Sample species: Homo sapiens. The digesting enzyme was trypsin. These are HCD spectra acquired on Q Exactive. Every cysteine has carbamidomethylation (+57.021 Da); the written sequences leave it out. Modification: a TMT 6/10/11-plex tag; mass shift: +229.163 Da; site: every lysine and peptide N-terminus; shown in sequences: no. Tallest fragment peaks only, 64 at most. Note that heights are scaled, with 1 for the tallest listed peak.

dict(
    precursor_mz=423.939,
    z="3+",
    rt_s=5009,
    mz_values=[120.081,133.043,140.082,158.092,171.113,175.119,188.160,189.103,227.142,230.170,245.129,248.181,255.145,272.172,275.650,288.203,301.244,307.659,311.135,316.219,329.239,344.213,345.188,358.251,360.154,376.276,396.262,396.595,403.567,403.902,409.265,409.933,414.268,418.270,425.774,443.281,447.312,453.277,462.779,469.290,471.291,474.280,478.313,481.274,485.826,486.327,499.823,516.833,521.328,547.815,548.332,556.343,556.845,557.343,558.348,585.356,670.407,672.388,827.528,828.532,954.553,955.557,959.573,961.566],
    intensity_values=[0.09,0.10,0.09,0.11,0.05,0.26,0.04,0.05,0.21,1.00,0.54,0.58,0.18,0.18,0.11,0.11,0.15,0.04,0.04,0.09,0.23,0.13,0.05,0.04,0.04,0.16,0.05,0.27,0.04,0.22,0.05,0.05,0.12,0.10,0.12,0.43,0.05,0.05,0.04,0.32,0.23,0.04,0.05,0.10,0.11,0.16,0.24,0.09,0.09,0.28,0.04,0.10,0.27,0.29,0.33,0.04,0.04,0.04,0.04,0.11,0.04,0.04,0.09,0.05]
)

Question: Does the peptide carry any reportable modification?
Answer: None.

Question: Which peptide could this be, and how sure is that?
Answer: VNPTKPR (confidence 0.85); anything else (confidence 0.15)

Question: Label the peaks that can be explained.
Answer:
230.170  whole tag
443.281  b2
175.119  y1
499.823  b5²⁺
471.291  y6²⁺
329.239  b1
255.145  y2-NH3
272.172  y2
301.244  a1
414.268  y5²⁺
158.092  y1-NH3
827.528  y5
670.407  int NPTK
462.779  y6-NH3²⁺

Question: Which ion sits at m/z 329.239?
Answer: m/z 329.239 is b1: the first residue (V), charge 1+.